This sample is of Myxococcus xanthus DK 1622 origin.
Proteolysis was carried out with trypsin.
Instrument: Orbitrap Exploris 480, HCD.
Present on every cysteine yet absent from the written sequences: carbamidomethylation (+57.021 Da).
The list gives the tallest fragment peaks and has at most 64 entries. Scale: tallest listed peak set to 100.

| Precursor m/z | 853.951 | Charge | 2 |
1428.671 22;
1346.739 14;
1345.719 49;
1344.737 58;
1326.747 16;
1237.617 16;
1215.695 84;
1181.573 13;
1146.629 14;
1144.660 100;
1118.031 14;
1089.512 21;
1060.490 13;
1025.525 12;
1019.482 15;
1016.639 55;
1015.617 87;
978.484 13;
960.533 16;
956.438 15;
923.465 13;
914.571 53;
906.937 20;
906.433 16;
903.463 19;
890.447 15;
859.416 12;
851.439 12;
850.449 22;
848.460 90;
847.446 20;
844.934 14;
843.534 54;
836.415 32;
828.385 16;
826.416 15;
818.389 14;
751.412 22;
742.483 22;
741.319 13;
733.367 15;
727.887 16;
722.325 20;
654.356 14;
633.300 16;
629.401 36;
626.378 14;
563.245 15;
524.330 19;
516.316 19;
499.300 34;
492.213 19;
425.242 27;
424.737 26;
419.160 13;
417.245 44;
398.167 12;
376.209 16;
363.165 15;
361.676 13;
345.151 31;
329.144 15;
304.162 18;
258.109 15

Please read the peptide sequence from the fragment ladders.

The neutral mass is 1705.887 Da for the 2+ precursor at m/z 853.951.

y ladder, read from the C-terminal end, beginning with water plus a proton (19.018):
y2 304.162: +285.144 = a gap that fits E + R, or V + W (order open)
y3 417.245: +113.083 = L/I
y4 516.316: +99.071 = V
y5 629.401: +113.085 = L/I
y6 742.483: +113.082 = L/I
y7 843.534: +101.051 = T
y8 914.571: +71.037 = A
y9 1015.617: +101.046 = T
y10 1144.660: +129.043 = E
y11 1215.695: +71.035 = A
y12 1344.737: +129.042 = E
How far from the last y ion to MH+? 362.16 = a gap, not read here

Take a proton (1.007) as the start and read the b series from the N-terminus:
b? 363.165: +362.158 = a gap, not read here
b? 492.213: +129.048 = E
b? 563.245: +71.032 = A

Result: [362.158]EAETATLLVL[285.144], incomplete where a mass is shown. Leu and Ile weigh the same, so both are written L.

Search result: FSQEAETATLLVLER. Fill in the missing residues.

- FSQ: calculated 362.159, observed 362.158
- ER: calculated 285.144, observed 285.144
Total: 1705.889 Da calculated, 1705.887 Da from the precursor.

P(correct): 0.99
Matched peaks: y2 (304.16) | y3 (417.25) | y4 (516.32) | y5 (629.40) | y6 (742.48) | y7 (843.53) | y8 (914.57) | y9 (1015.62) | y10 (1144.66) | y11 (1215.70) | y12 (1344.74) | b3 (363.17) | b4 (492.21) | b5 (563.25) | y9-H2O 2+ (499.30) | y12-H2O (1326.75) | y13-H2O 2+ (727.89) | b3-H2O (345.15) | b10-H2O (1060.49) | precursor-H2O 2+ (844.93) | QE internal (258.11) | QEA internal (329.14)